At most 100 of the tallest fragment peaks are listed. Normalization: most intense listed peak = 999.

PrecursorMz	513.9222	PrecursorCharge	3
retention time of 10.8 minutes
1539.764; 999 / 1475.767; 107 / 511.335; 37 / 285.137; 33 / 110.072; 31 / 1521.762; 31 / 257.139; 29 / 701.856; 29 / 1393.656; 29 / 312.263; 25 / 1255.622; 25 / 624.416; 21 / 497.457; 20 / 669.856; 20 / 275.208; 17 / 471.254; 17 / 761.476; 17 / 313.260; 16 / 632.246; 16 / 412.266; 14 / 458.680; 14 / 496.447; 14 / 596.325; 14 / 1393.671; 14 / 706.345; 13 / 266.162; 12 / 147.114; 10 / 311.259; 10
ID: HFAM(+15.99)EM(+15.99)HIVHKK
Estimated confidence: 0.99
Molecular formula: C68H106N20O17S2; Calculated mass: 1538.7486 Da; Precursor mass error: -2.5 ppm; Bond coverage: 9 of 11; Precursor neutral mass: 1538.745 Da; Stretches of unproven order: A3-E5
Marked peaks: precursor at 1539.76 | y4 at 511.34 | b2 at 285.14 | immonium H at 110.07 | a2 at 257.14 | y11(2+) at 701.86 | b11 at 1393.66 | y10 at 1255.62 | y5 at 624.42 | y11-CH4SO(2+) at 669.86 | y2 at 275.21 | y6 at 761.48 | b5 at 632.25 | y3 at 412.27 | b7(2+) at 458.68 | y1 at 147.11

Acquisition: The protease used was trypsin. The measurements were made on TripleTOF 5600.